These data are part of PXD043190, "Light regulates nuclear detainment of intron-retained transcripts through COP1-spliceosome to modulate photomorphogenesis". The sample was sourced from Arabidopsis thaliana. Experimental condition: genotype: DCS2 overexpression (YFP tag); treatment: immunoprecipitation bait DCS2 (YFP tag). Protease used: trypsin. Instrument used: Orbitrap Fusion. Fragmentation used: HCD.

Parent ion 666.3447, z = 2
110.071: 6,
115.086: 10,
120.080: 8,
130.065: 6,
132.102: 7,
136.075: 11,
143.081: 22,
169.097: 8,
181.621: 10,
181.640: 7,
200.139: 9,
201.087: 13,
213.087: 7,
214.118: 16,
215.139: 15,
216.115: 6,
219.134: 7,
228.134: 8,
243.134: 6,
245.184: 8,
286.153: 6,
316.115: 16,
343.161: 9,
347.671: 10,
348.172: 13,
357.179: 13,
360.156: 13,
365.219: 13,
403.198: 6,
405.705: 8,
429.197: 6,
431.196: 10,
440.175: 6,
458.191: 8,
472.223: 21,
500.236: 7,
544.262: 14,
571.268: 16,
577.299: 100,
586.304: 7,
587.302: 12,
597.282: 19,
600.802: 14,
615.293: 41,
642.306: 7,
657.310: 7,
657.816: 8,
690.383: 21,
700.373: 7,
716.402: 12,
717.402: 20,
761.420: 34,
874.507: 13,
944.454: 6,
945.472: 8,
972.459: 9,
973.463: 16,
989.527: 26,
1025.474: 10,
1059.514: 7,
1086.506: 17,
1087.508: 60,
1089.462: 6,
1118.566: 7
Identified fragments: y3 +FAK at 365.219; y5 +PD at 577.299; y6 +I at 690.383; y7 +A at 761.420; y8 +L at 874.507; y9 +D at 989.527; y10 +E at 1118.566; b2 +AA at 143.081; b3 +A at 214.118; b4 +E at 343.161; b5 +D at 458.191; b6 +L at 571.268; b7 +A at 642.306; y2-H2O at 200.139; y11-H2O 2+ at 586.304; b5-H2O at 440.175; a2 at 115.086; AED internal at 316.115; PDF internal at 360.156; AEDL internal at 429.197; F immonium at 120.080
First choice: AAAEDLAIPDFAK (confident, 99%)
Molecular formula: C60H94N14O20
Monoisotopic mass: 1330.6769 Da
Mass error: -1.5 ppm
Explained intensity: 42%
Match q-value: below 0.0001
Order not shown by the fragments: P9-D10, F11-K13